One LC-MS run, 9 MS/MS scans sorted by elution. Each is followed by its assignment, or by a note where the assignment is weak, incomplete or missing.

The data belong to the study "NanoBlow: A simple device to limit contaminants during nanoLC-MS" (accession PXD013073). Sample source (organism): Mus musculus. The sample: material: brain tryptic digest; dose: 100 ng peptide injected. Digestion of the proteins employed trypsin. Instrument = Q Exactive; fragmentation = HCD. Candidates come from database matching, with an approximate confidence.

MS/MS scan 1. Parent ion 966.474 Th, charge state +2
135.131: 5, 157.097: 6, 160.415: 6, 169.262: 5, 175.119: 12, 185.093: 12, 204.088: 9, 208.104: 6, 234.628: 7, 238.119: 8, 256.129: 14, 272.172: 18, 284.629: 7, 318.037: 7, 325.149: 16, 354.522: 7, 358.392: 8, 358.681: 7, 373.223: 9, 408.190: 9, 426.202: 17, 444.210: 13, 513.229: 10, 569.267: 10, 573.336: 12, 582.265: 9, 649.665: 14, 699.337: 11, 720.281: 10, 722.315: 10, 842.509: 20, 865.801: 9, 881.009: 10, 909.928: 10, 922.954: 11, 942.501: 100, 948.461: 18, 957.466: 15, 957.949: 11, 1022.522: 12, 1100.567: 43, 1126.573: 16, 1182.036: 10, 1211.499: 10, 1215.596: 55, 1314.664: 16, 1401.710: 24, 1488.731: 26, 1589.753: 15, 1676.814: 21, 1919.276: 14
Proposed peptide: SPASTSSVN[Deamidated]GTPGSQLSTPR
Posterior probability: 99%
Other possibilities: none
What each peak is: [(175.119, "y1 +R"), (272.172, "y2 +P"), (373.223, "y3 +T"), (573.336, "y5 +LS"), (942.501, "y9"), (1100.567, "y11 +GT"), (1215.596, "y12 +N[Deamidated]"), (1314.664, "y13 +V"), (1401.710, "y14 +S"), (1488.731, "y15 +S"), (1676.814, "y17 +ST"), (922.954, "y19 2+ +PA"), (185.093, "b2 +SP"), (256.129, "b3 +A"), (444.210, "b5 +ST"), (238.119, "b3-H2O"), (325.149, "b4-H2O"), (426.202, "b5-H2O"), (513.229, "b6-H2O"), (699.337, "b8-H2O"), (157.097, "a2"), (957.466, "precursor-H2O 2+"), (957.949, "precursor-NH3 2+")]

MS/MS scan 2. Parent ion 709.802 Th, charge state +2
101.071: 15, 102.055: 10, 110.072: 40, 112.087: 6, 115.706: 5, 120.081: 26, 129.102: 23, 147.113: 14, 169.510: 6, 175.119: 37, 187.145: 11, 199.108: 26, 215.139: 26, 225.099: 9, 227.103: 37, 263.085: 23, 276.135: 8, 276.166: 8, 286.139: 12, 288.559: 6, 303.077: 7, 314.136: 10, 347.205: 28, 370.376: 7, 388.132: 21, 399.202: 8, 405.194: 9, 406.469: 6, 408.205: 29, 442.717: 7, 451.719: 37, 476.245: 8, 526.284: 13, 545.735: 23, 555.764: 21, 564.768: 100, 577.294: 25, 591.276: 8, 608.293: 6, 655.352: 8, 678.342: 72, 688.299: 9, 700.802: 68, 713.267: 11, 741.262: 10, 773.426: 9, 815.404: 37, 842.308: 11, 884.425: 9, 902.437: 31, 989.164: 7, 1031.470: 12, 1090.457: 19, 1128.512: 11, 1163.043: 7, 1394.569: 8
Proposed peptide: C[Pyro-carbamidomethyl]FPESHTTEATR
Posterior probability: 75%
Other possibilities: none
What each peak is: [(175.119, "y1 +R"), (276.166, "y2 +T"), (347.205, "y3 +A"), (476.245, "y4 +E"), (577.294, "y5 +T"), (678.342, "y6 +T"), (815.404, "y7 +H"), (408.205, "y7 2+"), (902.437, "y8 +S"), (451.719, "y8 2+"), (1031.470, "y9 +E"), (1128.512, "y10 +P"), (564.768, "y10 2+"), (388.132, "b3 +C[Pyro-carbamidomethyl]FP"), (741.262, "b6 +ESH"), (842.308, "b7 +T"), (399.202, "y7-H2O 2+"), (884.425, "y8-H2O"), (442.717, "y8-H2O 2+"), (555.764, "y10-H2O 2+"), (263.085, "a2"), (713.267, "a6"), (700.802, "precursor-H2O 2+"), (199.108, "int(PE-CO)"), (225.099, "int(SH)"), (227.103, "int(PE)"), (314.136, "int(PES)"), (102.055, "E immonium"), (110.072, "H immonium"), (112.087, "R-NH3 immonium"), (120.081, "F immonium")]

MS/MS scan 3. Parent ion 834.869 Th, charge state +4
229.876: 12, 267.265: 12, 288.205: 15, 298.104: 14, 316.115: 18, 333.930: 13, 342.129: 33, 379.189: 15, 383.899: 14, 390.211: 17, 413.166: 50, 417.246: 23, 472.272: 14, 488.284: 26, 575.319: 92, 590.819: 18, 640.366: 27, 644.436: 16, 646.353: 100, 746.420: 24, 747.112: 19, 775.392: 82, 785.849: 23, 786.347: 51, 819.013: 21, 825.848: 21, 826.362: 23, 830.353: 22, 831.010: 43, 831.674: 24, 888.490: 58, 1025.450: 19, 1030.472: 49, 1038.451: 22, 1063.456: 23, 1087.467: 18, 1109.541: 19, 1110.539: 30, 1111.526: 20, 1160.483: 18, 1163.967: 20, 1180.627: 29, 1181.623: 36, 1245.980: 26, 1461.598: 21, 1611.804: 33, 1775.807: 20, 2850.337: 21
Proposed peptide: TAMSTPHVAEPAEN[Deamidated]EHDEQDENGAEASAELR
Posterior probability: 30%
Other possibilities: TAMSTPHVAEPAENEHDEQDENGAEASAELR selected as M+1 (confidence 20%); TAMSTPHVAEPAENEHDEQ[Deamidated]DENGAEASAELR (confidence 15%); TAMSTPHVAEPAENEHDEQDEN[Deamidated]GAEASAELR (confidence 15%)
What each peak is (first sequence): [(288.205, "y2 +LR"), (417.246, "y3 +E"), (488.284, "y4 +A"), (575.319, "y5 +S"), (646.353, "y6 +A"), (775.392, "y7 +E"), (1038.451, "b19 2+"), (1160.483, "b21 2+ +DE"), (1245.980, "b23 2+ +NG"), (831.010, "b23 3+"), (379.189, "y7-H2O 2+"), (830.353, "precursor-H2O 4+"), (298.104, "int(AEN[Deamidated]-H2O)"), (316.115, "int(AEN[Deamidated])"), (413.166, "int(PAEN[Deamidated])")]

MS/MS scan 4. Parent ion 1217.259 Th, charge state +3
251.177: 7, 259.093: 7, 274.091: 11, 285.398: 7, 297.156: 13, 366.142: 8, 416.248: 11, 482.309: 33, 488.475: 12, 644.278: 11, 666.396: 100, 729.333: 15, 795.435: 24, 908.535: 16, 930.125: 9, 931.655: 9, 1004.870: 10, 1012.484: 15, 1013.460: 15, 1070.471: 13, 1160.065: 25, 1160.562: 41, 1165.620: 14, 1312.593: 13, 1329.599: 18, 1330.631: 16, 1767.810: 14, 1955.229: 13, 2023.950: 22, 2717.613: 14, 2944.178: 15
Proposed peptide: QISIDESENAELPQAPEAEN[Deamidated]STEQELEPSPPLR selected as M+1
Posterior probability: 55%
Other possibilities: none
What each peak is: [(482.309, "y4"), (666.396, "y6 +PS"), (795.435, "y7 +E"), (908.535, "y8 +L"), (1165.620, "y10 +QE"), (2023.950, "y18"), (1012.484, "y18 2+"), (1160.562, "y21 2+ +PQA"), (1329.599, "b12"), (1070.471, "b10-NH3"), (1312.593, "b12-NH3"), (297.156, "int(PQA)")]

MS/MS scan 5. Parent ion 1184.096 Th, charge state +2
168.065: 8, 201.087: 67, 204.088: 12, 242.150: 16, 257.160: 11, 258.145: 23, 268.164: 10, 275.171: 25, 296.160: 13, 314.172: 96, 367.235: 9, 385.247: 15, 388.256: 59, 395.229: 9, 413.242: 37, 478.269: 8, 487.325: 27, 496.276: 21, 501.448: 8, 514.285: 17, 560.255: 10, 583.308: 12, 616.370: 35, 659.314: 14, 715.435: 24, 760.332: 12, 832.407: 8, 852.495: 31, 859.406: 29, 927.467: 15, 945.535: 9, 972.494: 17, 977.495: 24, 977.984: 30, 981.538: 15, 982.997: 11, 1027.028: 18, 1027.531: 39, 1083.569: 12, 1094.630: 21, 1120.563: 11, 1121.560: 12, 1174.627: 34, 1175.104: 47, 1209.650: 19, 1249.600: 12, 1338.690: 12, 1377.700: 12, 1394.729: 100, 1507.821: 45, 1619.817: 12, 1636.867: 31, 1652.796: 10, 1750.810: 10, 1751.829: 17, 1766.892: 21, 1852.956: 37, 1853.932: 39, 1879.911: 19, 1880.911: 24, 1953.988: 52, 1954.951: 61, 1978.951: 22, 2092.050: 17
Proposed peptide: EAIVTSEELGQDLEHVEVLQK selected as M+1
Posterior probability: 90%
Other possibilities: none
What each peak is: [(275.171, "y2 +QK"), (388.256, "y3 +L"), (487.325, "y4 +V"), (616.370, "y5 +E"), (715.435, "y6 +V"), (852.495, "y7 +H"), (981.538, "y8 +E"), (1094.630, "y9 +L"), (1209.650, "y10 +D"), (1394.729, "y12 +GQ"), (1507.821, "y13 +L"), (1636.867, "y14 +E"), (1953.988, "y17 +TSE"), (977.495, "y17 2+"), (1027.028, "y18 2+ +V"), (1083.569, "y19 2+ +I"), (201.087, "b2 +EA"), (314.172, "b3 +I"), (413.242, "b4 +V"), (514.285, "b5 +T"), (859.406, "b8 +SEE"), (972.494, "b9 +L"), (1879.911, "b17"), (1978.951, "b18 +V"), (2092.050, "b19 +L"), (257.160, "y2-H2O"), (258.145, "y2-NH3"), (1377.700, "y12-NH3"), (1619.817, "y14-NH3"), (296.160, "b3-H2O"), (395.229, "b4-H2O"), (496.276, "b5-H2O"), (583.308, "b6-H2O"), (385.247, "a4"), (1175.104, "precursor-NH3 2+"), (242.150, "int(LQ)"), (1027.531, "y18 2+ iso1"), (1880.911, "b17 iso1")]

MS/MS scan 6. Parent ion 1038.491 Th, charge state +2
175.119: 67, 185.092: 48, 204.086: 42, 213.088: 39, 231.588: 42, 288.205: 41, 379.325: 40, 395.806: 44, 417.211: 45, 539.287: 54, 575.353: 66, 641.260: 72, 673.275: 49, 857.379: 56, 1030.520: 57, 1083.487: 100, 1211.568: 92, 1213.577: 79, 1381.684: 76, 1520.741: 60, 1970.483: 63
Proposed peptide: LFC[Carbamidomethyl]SADAVC[Carbamidomethyl]FDVDSTVIR selected as M+1
Posterior probability: 90%
Other possibilities: none
What each peak is: [(175.119, "y1 +R"), (288.205, "y2 +I"), (575.353, "y5 +STV"), (1211.568, "y10"), (1381.684, "y12 +AV")]

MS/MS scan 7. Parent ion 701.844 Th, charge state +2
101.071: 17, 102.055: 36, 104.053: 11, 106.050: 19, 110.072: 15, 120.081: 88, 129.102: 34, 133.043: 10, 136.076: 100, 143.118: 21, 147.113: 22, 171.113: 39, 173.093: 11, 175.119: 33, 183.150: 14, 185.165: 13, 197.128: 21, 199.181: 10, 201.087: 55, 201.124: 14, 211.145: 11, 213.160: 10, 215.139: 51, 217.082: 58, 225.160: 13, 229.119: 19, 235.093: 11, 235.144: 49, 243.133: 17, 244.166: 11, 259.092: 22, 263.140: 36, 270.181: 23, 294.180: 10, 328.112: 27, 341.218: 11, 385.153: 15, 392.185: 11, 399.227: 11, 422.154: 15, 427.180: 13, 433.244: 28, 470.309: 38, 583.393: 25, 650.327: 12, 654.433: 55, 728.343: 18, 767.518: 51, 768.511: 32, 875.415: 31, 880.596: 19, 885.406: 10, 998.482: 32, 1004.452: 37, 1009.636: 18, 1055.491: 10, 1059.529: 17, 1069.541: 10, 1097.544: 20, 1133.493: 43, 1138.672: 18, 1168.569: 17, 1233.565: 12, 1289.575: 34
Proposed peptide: no peptide assigned

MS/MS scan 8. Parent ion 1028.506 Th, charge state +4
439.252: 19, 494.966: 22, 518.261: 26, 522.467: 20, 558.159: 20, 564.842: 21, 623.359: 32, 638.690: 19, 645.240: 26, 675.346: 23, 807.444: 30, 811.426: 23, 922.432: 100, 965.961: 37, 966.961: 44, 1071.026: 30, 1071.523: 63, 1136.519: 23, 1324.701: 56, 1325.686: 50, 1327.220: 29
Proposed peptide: APMPLLPSPPPPEPESSEDPISPPEPQDLSSSIC[Carbamidomethyl]KEEK selected as M+2
Posterior probability: 60%
Other possibilities: none
What each peak is: [(965.961, "y17 2+"), (1071.026, "y19 2+ +PI"), (623.359, "b6"), (807.444, "b8 +PS"), (1324.701, "b13"), (518.261, "int(PPPPE)"), (645.240, "int(PESSED)"), (1071.523, "y19 2+ iso1")]

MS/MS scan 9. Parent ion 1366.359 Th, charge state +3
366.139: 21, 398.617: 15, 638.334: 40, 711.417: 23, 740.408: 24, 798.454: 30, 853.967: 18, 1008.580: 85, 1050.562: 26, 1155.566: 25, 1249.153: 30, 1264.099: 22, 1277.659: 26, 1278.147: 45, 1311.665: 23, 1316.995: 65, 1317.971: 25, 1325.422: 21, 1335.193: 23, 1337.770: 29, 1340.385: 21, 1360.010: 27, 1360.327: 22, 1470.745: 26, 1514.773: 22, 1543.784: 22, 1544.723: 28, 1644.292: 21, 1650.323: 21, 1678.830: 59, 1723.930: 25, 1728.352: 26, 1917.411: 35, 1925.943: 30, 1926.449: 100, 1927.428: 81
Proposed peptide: FPPGLEVAEQSSGELGPGN[Deamidated]EPAAHSLWDLTPLSPAPLASR selected as M+1
Posterior probability: 45%
Other possibilities: FPPGLEVAEQ[Deamidated]SSGELGPGNEPAAHSLWDLTPLSPAPLASR selected as M+1 (confidence 40%)
What each peak is (first sequence): [(711.417, "y7"), (798.454, "y8 +S"), (1008.580, "y10 +PL"), (1723.930, "y16"), (1050.562, "y20 2+"), (1278.147, "y25 2+"), (1514.773, "y30 2+"), (1678.830, "y33 2+ +AEQ"), (1728.352, "y34 2+ +V"), (1926.449, "y38 2+"), (1316.995, "y39 3+ +P"), (740.408, "b7"), (1155.566, "b11"), (1544.723, "b30 2+"), (853.967, "y16-NH3 2+"), (1360.010, "precursor-H2O 3+"), (1360.327, "precursor-NH3 3+")]